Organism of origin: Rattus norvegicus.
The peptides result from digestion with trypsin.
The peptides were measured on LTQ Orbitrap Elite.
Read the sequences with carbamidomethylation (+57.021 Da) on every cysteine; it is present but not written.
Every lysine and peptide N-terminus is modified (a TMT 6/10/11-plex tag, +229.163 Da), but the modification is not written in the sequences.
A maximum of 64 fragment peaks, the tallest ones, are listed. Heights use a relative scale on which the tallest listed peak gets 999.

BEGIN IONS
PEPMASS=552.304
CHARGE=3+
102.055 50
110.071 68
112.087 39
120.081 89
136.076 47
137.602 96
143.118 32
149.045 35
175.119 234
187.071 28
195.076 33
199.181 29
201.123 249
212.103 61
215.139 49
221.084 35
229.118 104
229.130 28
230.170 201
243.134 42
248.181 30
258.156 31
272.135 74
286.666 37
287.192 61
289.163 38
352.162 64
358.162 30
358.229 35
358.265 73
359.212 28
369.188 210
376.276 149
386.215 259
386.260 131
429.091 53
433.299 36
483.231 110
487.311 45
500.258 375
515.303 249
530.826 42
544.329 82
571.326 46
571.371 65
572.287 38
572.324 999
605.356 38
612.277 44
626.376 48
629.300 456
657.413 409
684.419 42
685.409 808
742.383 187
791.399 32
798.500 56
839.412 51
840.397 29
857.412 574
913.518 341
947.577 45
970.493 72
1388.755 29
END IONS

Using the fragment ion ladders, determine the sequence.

The precursor ion at m/z 552.304 carries charge 3+, so its neutral mass is 1653.890 Da.

y series, read from the C-terminus, beginning at water plus a proton (19.018):
y1 175.119: +156.101 = R
y2 289.163: +114.044 = N
y3 386.215: +97.052 = P
y4 500.258: +114.043 = N
y5 629.300: +129.042 = E
y6 742.383: +113.083 = L/I
y7 857.412: +115.029 = D
y8 970.493: +113.081 = L/I
Last y ion to MH+: 684.40 = an unresolved gap

b series | from N-terminus | start H+ (1.007):
b1 287.192: +286.185 = G with the terminal +229.16
b2 386.260: +99.068 = V
b3 515.303: +129.043 = E
b4 572.324: +57.021 = G
b5 685.409: +113.085 = L/I
b6 798.500: +113.091 = L/I
b7 913.518: +115.018 = D

Record: peptide GVEGLIDIENPNR, matched; mass 1653.889 Da, calculated. Note that the steps do not separate L from I.

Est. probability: 0.99
Matched peaks: 102.055 (Imm-E), 112.087 (Imm-R-NH3), 175.119 (y1), 187.071 (EG internal), 201.123 (VE-CO internal), 212.103 (NP internal), 215.139 (IE-CO internal), 229.118 (VE internal), 230.170 (tag ion), 243.134 (IE internal), 272.135 (y2-NH3), 287.192 (b1), 289.163 (y2), 358.162 (DIE internal), 358.265 (a2), 369.188 (y3-NH3), 386.215 (y3), 386.260 (b2), 483.231 (y4-NH3), 487.311 (a3), 500.258 (y4), 515.303 (b3), 544.329 (a4), 572.324 (b4), 612.277 (y5-NH3), 629.300 (y5), 657.413 (a5), 685.409 (b5), 742.383 (y6), 798.500 (b6), 857.412 (y7), 913.518 (b7), 970.493 (y8)